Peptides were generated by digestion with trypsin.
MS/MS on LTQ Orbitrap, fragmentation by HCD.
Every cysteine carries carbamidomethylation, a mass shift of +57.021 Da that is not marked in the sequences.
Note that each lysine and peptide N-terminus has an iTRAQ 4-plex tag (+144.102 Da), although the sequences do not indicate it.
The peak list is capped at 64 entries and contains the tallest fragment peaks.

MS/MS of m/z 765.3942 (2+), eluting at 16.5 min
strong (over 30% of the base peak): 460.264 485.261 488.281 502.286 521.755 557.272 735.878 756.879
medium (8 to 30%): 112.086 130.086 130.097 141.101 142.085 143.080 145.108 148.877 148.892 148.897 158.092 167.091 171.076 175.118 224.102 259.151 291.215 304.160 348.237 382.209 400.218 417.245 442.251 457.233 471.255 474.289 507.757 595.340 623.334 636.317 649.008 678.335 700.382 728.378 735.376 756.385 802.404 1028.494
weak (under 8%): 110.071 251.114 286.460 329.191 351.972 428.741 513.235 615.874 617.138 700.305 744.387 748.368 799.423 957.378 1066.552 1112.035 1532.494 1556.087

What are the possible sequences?
NSRPEANEALER
Match confidence: 0.99

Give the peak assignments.
imm. R-NH3	112.086
tag ion	145.108
y1-NH3	158.092
y1	175.118
b1	259.151
y2	304.160
y3	417.245
b7^2	457.233
y4-NH3	471.255
a3	474.289
b3-NH3	485.261
y4	488.281
b3	502.286
b8-NH3^2	513.235
b8^2	521.755
b9^2	557.272
y11^2	636.317
b11^2	678.335
a5	700.382
b5	728.378
prec-H2O^2	756.385
prec-NH3^2	756.879
b6	799.423
y7	802.404
y9	1028.494